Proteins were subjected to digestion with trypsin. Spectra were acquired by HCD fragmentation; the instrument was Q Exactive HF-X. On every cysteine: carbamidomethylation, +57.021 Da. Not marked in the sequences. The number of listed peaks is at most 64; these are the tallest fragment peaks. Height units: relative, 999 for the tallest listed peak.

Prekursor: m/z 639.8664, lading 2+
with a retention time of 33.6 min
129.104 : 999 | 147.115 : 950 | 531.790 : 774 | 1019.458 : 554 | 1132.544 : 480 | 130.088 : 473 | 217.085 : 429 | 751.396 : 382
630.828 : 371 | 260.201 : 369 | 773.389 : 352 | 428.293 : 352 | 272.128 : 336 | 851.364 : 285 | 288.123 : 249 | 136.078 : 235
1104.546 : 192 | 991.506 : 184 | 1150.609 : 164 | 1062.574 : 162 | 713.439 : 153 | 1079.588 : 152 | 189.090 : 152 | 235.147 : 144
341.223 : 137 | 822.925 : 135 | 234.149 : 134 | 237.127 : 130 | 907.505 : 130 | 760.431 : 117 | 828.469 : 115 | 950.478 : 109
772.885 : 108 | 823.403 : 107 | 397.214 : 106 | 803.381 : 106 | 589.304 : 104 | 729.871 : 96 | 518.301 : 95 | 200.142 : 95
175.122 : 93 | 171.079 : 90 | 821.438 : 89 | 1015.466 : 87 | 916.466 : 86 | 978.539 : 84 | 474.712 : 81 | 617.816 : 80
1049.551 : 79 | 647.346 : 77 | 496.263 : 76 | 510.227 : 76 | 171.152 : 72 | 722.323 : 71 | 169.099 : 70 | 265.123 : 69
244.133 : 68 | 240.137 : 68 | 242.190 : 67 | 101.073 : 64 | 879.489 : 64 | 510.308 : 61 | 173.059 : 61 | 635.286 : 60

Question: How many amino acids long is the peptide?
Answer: The peptide has 12 residues.

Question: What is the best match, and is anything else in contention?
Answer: KATAFLEGSQVK
Estimated confidence: 99%

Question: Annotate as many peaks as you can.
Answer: imm Q (101.073), y1-H2O (129.104), y1-NH3 (130.088), y1 (147.115), b2 (200.142), y5 (518.301), y10-NH3²⁺ (531.790), y6 (647.346), y7 (760.431), y8 (907.505), y9 (978.539), y10 (1079.588)

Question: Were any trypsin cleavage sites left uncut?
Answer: 1 found, after K1.

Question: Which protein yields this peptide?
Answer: Deoxyribose-phosphate aldolase (deoC, A0A5F0MBS3, Carnobacterium divergens), residues 47 to 58.

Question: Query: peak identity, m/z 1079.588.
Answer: The ion y10 accounts for m/z 1079.588: the last 10 residues (TAFLEGSQVK), charge 1+.

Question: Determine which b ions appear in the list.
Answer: b2.